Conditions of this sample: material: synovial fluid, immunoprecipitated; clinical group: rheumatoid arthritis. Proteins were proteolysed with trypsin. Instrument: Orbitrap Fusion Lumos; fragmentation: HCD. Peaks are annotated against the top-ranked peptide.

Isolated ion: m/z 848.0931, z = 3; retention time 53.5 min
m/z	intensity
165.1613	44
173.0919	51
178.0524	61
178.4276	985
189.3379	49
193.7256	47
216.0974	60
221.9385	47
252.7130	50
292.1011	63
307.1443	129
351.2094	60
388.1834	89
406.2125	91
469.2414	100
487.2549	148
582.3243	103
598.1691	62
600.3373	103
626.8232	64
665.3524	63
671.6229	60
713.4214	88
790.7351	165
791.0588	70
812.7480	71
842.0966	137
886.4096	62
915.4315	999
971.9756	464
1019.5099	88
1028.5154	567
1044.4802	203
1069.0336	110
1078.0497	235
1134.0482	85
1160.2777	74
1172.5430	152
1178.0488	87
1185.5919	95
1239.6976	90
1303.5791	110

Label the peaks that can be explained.
y2 +C[Carbamidomethyl]K 307.1443 | y3 +V 406.2125 | y7 886.4096 | y9 +GT 1044.4802 | y10 +Q 1172.5430 | y11 +M 1303.5791 | y16²⁺ 915.4315 | y17²⁺ +L 971.9756 | y18²⁺ +L 1028.5154 | y19²⁺ +V 1078.0497 | y21²⁺ +SQ 1185.5919 | y21³⁺ 790.7351 | b2 +AT 173.0919 | b4 +SQ 388.1834 | b5 +V 487.2549 | b6 +L 600.3373 | b7 +L 713.4214 | b12 1239.6976 | b19²⁺ 1019.5099 | b20²⁺ +V 1069.0336 | b5-H2O 469.2414 | b6-H2O 582.3243 | p-H2O³⁺ 842.0966 | internal-SQ 216.0974

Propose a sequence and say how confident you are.
ATSQVLLPSKDVMQGTDEHVVC[Carbamidomethyl]K
Estimated probability: 0.99